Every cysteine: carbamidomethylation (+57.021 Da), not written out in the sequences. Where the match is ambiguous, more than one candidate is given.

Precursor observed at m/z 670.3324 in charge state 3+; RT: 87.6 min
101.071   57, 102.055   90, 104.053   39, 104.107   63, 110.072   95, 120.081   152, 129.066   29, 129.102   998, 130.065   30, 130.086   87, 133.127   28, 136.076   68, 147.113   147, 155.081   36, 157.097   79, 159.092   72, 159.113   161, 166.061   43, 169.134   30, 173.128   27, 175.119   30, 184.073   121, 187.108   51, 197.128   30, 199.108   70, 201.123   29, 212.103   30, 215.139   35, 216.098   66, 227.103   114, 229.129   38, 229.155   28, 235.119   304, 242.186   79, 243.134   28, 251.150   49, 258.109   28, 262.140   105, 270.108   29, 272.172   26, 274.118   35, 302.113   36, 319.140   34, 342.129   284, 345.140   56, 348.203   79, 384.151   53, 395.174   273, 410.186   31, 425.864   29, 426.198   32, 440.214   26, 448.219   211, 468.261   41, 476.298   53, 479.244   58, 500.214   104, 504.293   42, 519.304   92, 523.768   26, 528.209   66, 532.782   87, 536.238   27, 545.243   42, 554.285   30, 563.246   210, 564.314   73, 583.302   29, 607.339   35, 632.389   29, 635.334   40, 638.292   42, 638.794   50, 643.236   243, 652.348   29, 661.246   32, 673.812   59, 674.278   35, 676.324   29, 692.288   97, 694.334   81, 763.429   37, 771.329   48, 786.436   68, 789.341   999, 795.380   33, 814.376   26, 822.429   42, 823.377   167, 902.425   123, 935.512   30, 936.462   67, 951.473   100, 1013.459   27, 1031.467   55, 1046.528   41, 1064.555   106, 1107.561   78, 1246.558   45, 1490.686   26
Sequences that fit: {"[Carbamyl]-IKPHLMSQELPEDWDK": "99%"}
Formula: C89H137N23O28S
Calculated monoisotopic mass: 2007.9724 Da
Intensity explained: 68%
Source protein: Protein disulfide-isomerase (P4HB, P07237)
Taxon: Homo sapiens
Order not shown by the fragments: K2-P3, S7-Q8
Fragment annotation:
  147.113 y1
  262.140 y2
  448.219 y3
  563.246 y4
  692.288 y5
  789.341 y6
  395.174 y6++
  902.425 y7
  1031.467 y8
  1246.558 y10
  1490.686 y12
  814.376 y13++
  157.097 b1
  519.304 b4
  632.389 b5
  763.429 b6
  1107.561 b9
  554.285 b9++
  130.086 y1-NH3
  216.098 y3-NH3++
  674.278 y5-H2O
  771.329 y6-H2O
  1013.459 y8-H2O
  251.150 b4-H2O++
  129.102 a1
  199.108 PE-CO internal
  215.139 EL-CO internal
  227.103 PE internal
  235.119 PH internal
  243.134 EL internal
  258.109 QE internal
  274.118 DW-CO internal
  302.113 DW internal
  342.129 PED internal
  345.140 SQE internal
  348.203 PHL internal
  476.298 KPHL internal
  479.244 PHLM internal
  528.209 PEDW internal
  643.236 PEDWD internal
  694.334 PHLMSQ internal
  101.071 imm(Q)
  102.055 imm(E)
  104.053 imm(M)
  110.072 imm(H)
  159.092 imm(W)

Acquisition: This one is from Homo sapiens. Experimental condition: material: T lymphocyte nuclei; extract: TiO2 phosphopeptide enrichment; silac mix: resting vs IL-2 stimulated 5 min. The proteins had been digested by trypsin. These are HCD spectra.